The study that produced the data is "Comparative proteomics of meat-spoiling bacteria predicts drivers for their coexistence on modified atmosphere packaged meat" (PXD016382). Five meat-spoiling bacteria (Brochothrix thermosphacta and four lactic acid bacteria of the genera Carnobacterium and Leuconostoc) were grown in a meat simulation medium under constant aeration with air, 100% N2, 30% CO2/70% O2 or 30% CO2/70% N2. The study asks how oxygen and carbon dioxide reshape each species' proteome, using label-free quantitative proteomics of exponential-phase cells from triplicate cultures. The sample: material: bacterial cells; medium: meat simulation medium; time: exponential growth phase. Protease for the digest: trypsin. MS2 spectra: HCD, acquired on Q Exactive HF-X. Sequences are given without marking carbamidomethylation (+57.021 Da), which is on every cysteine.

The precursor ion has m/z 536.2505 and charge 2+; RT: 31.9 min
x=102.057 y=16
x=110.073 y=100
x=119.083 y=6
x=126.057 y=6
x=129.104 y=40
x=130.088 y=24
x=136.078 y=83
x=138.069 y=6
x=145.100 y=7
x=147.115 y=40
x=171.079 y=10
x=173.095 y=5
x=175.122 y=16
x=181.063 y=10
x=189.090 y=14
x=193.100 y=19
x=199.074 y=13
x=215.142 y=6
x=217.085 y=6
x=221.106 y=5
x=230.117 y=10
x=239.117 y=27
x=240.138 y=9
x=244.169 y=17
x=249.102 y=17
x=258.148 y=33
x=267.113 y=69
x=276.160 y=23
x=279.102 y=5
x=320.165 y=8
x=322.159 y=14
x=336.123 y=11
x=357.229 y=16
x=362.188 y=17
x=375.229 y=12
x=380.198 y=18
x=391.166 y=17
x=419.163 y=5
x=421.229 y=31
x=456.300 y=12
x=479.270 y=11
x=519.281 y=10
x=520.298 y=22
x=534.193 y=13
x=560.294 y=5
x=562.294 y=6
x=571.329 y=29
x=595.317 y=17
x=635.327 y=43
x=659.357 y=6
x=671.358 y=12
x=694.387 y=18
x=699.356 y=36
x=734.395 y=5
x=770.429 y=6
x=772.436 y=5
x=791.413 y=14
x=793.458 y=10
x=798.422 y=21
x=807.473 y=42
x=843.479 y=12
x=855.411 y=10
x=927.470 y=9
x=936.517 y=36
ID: ESGYDVVM(+15.99)R 99%
PTMs: oxidation on M8; Molecular formula: C44H70N12O17S; Precursor error: +15.1 ppm; Backbone bonds with an ion: 6 of 8; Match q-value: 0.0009; Organism: Brochothrix thermosphacta; Order not fixed by the main ion series: E1-S2, G3-Y4
Ions assigned:
- 175.122: y1
- 322.159: y2
- 421.229: y3
- 520.298: y4
- 635.327: y5
- 855.411: y7
- 217.085: b2
- 357.229: y3-CH4SO
- 456.300: y4-CH4SO
- 571.329: y5-CH4SO
- 734.395: y6-CH4SO
- 791.413: y7-CH4SO
- 199.074: b2-H2O
- 419.163: b4-H2O
- 534.193: b5-H2O
- 102.057: a1
- 189.090: a2
- 336.123: int. GYD
- 136.078: Y immonium